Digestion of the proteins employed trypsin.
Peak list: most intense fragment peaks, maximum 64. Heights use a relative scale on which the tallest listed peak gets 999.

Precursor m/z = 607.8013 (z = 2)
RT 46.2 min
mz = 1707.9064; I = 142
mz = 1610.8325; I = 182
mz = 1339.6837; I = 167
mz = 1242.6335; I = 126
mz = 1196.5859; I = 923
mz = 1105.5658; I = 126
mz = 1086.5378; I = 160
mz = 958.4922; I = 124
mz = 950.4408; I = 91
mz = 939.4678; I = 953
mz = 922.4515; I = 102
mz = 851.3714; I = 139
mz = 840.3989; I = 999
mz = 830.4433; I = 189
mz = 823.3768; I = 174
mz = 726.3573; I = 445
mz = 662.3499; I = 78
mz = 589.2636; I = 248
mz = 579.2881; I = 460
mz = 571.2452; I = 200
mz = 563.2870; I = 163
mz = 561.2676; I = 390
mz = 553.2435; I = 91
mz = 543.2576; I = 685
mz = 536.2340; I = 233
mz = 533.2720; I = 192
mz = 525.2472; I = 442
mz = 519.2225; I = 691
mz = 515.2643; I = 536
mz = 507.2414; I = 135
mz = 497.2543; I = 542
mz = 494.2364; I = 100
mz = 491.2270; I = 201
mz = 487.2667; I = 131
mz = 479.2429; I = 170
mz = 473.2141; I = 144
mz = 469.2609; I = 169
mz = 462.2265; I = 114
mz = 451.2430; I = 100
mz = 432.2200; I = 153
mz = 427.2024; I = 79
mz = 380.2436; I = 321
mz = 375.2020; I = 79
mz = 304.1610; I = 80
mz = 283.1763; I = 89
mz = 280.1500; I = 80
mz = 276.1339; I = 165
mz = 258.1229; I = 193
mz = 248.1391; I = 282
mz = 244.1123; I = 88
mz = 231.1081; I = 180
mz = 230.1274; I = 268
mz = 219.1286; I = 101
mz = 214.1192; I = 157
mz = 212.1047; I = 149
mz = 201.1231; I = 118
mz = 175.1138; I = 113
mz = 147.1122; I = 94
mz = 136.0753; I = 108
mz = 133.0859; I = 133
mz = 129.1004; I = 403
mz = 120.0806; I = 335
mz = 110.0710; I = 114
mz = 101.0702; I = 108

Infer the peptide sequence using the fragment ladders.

Precursor m/z = 607.8013, charge = 2+, neutral mass = 1213.588 Da.

y ions in order from the C-terminus, measured from water plus a proton (19.018):
y2 304.1610: +285.1432 = possibly E + R, or V + W (order not shown)
y3 432.2200: +128.0590 = Q
y4 579.2881: +147.0681 = F
y5 726.3573: +147.0692 = F
y6 840.3989: +114.0416 = N
y7 939.4678: +99.0689 = V
y8 1086.5378: +147.0700 = F
Last y ion to MH+: 128.06 = Q

b series, N-terminal residue first, counted from a proton (1.007):
b2 276.1339: +275.1266 = possibly F + Q, or K + M(+15.99) (order not shown)
b3 375.2020: +99.0681 = V

Putting the steps together: QFVNFFQ<285.1432>. This is not a full sequence.

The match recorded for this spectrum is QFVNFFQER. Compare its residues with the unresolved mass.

285.1432 Da is ER, whose residues add up to 285.144.
The whole peptide comes to 1213.588 Da, against 1213.588 measured.

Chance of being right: 0.99
Assigned peaks: a_1 at 101.0702, immonium F at 120.0806, a_2 at 248.1391, b_2-18 at 258.1229, b_2 at 276.1339, y_2 at 304.1610, b_3 at 375.2020, y_3 at 432.2200, y_4 at 579.2881, y_5 at 726.3573, y_6-17 at 823.3768, y_6 at 840.3989, y_7 at 939.4678, y_8 at 1086.5378